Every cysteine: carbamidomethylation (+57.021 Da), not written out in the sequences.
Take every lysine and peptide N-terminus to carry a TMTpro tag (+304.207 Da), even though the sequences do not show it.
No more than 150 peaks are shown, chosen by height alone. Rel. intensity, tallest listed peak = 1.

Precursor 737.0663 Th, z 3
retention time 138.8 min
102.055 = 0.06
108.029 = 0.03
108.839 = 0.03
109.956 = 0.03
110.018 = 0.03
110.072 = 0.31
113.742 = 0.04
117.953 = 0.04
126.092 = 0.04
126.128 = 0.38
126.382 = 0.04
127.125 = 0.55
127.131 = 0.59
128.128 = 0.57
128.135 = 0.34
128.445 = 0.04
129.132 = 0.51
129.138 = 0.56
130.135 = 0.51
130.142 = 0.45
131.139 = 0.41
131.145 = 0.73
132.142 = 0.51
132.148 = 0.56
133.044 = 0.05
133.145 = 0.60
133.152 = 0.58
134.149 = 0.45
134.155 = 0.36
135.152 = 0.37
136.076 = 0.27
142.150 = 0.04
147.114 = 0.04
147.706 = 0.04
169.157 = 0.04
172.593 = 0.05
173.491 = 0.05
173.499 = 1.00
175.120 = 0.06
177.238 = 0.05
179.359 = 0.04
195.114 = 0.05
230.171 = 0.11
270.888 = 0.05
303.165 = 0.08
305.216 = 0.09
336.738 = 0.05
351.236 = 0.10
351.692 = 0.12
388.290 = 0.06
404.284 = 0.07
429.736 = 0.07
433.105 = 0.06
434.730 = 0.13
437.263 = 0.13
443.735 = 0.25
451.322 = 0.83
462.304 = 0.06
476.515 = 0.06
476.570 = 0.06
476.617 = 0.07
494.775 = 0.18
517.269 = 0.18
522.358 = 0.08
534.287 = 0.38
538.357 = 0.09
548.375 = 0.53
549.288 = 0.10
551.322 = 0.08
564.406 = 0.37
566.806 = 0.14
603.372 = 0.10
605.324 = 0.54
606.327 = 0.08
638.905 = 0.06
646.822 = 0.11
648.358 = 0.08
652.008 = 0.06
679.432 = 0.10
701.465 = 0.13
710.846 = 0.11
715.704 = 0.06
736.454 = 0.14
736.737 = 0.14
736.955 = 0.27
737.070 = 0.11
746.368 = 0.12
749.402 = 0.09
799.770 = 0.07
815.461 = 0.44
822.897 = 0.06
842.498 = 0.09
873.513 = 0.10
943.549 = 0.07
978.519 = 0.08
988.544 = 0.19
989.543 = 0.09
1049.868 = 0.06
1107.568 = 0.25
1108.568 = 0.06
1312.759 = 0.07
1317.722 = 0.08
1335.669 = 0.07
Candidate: EDVTHFVCQAAVPK
Reliability: very strong, 99%
Modifications: only the fixed ones
Calculated mass: 2208.1858 Da
Explained intensity: 62%
Bonds covered: 11 of 13
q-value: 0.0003
Protein: AP-1 complex subunit gamma-like 2 (Ap1g2, O88512)
Residues: 712-725
Taxon: Mus musculus
Precursor neutral mass: 2208.177 Da
Order not fixed by the main ion series: E1-D2, A11-V12
Peak labels: 102.055 imm E, 110.072 imm H, 126.128 reporter ion, 127.125 reporter ion, 127.131 reporter ion, 128.128 reporter ion, 128.135 reporter ion, 129.132 reporter ion, 129.138 reporter ion, 130.135 reporter ion, 130.142 reporter ion, 131.139 reporter ion, 131.145 reporter ion, 132.142 reporter ion, 132.148 reporter ion, 133.044 imm C(cam), 133.145 reporter ion, 133.152 reporter ion, 134.149 reporter ion, 134.155 reporter ion, 135.152 reporter ion, 305.216 cleaved tag, 351.236 y4-NH3 2+, 434.730 b5-H2O 2+, 443.735 b5 2+, 451.322 y1, 517.269 b6 2+, 548.375 y2, 549.288 b2, 566.806 b7 2+, 646.822 b8 2+, 648.358 b3, 701.465 y4-NH3, 710.846 b9 2+, 737.070 p 3+, 746.368 b10 2+, 749.402 b4, 822.897 b12-NH3 2+

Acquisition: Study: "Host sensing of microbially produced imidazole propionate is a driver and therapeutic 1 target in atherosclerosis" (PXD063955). The sample was obtained from Mus musculus. The digestion used trypsin. Fragmentation by HCD; spectra measured on Orbitrap Fusion.